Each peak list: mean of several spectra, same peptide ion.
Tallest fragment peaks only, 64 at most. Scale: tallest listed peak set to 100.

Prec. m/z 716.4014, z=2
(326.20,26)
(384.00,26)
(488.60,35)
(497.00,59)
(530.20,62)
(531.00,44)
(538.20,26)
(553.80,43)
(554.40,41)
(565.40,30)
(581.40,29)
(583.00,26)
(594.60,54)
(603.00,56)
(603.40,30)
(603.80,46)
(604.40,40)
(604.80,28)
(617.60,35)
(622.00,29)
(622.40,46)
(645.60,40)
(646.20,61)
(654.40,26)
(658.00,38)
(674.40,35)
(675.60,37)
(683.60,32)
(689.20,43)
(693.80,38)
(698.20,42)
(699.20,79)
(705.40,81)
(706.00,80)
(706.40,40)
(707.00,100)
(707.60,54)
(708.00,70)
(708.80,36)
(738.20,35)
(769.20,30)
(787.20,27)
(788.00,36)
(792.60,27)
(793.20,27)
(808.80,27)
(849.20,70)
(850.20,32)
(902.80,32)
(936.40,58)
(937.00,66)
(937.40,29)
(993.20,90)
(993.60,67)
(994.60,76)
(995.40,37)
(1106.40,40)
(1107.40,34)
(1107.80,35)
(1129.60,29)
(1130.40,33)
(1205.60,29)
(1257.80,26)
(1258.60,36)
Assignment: ILVIGSGFDQVQR
Conf.: 99%
Alternative assignments: nothing close
Modifications: none
Molecular formula: C64H106N18O19
Share of listed intensity explained: 26%
Peak assignments:
- 326.20: b3
- 384.00: y3-H2O
- 530.20: y4
- 553.80: y10²⁺
- 565.40: b6-H2O
- 603.40: y11²⁺
- 707.60: precursor-H2O²⁺
- 787.20: b8
- 792.60: y6
- 849.20: y7
- 850.20: y7 M+1
- 936.40: y8
- 993.20: y9
- 1106.40: y10
- 1107.40: y10 M+1
- 1129.60: b11
- 1205.60: y11
- 1257.80: b12

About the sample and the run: Species sampled: Danio rerio. Spectra were acquired by CID fragmentation. Fragment tolerance: 0.5 m/z.